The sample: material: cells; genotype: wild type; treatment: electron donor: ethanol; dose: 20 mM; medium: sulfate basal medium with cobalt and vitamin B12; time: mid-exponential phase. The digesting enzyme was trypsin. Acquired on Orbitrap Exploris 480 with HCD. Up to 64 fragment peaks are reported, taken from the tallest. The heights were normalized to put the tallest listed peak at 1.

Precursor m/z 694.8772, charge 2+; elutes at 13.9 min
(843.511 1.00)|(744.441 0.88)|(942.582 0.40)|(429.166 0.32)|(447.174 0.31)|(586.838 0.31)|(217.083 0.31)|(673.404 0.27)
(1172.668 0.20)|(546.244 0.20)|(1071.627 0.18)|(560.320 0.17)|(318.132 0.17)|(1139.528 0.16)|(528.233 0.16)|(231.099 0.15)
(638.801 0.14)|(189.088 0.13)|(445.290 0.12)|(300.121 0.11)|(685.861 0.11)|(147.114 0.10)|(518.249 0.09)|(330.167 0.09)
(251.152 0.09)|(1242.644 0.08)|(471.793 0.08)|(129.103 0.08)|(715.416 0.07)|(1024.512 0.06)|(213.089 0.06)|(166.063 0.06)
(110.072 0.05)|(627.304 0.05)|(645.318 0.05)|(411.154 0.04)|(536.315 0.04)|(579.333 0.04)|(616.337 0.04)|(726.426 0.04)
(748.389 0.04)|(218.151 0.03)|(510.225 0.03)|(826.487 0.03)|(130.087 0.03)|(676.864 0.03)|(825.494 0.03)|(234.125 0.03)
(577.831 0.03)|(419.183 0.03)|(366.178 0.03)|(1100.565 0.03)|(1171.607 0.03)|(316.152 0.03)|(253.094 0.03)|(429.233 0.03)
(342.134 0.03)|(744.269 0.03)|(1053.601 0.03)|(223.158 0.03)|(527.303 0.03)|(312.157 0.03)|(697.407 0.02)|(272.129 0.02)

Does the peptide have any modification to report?
Negative.

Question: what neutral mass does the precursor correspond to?
Take the m/z, subtract 1.00728, multiply what remains by 2, and you get 1387.740 Da.

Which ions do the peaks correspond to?
843.51: y8
744.44: y7
942.58: y9
429.17: b4-H2O
447.17: b4
586.84: y11++
217.08: b2
673.40: y6
1172.67: y11
546.24: b5
1071.63: y10
560.32: y5
318.13: b3
528.23: b5-H2O
231.10: int ET
189.09: a2
445.29: y4
300.12: b3-H2O
147.11: y1
518.25: a5
330.17: int TEV
1242.64: b12
471.79: y9++
129.10: y1-H2O
213.09: int ET-H2O
627.30: b6-H2O
645.32: b6
536.32: y10++
726.43: y7-H2O
218.15: y2
826.49: y8-NH3
130.09: y1-NH3
825.49: y8-H2O
577.83: y11-H2O++
1100.57: b10
1171.61: b11
1053.60: y10-H2O
527.30: y10-H2O++
312.16: int TEV-H2O

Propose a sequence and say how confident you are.
SETEVVAIDRAAK, probability 0.99

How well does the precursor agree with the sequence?
The calculated m/z comes out at 694.8726, for an error of +6.6 ppm.

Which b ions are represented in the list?
b2, b3, b4, b5, b6, b10, b11 and b12.